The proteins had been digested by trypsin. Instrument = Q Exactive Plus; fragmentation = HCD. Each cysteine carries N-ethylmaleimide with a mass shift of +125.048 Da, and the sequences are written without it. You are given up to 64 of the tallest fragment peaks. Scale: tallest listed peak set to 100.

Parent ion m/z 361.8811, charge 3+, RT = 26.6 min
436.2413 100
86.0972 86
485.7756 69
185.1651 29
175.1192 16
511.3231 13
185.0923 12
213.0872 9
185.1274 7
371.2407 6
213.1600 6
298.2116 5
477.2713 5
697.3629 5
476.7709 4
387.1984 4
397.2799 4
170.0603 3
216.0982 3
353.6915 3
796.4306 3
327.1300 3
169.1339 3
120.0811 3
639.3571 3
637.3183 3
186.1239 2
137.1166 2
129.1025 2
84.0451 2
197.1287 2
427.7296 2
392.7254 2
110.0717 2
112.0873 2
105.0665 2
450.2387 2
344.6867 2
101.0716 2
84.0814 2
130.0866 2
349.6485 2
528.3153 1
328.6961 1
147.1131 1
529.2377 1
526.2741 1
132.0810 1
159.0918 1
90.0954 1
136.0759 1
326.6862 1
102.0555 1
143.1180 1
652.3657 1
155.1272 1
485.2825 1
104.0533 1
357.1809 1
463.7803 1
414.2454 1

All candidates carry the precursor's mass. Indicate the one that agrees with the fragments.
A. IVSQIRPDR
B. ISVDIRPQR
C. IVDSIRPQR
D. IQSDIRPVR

Answer: A

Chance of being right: 99%
Peak labels: 436.24 -> y7^2, 86.10 -> immonium L/I, 485.78 -> y8^2, 185.17 -> a2, 175.12 -> y1, 185.09 -> PD-CO internal, 213.09 -> PD internal, 213.16 -> b2, 476.77 -> y8-H2O^2, 387.20 -> y3, 216.10 -> SQ internal, 639.36 -> y5-NH3, 84.05 -> immonium Q-NH3, 427.73 -> y7-NH3^2, 392.73 -> y6^2, 112.09 -> immonium R-NH3, 101.07 -> immonium Q, 328.70 -> y5^2, 526.27 -> y4-NH3, 485.28 -> SQIR internal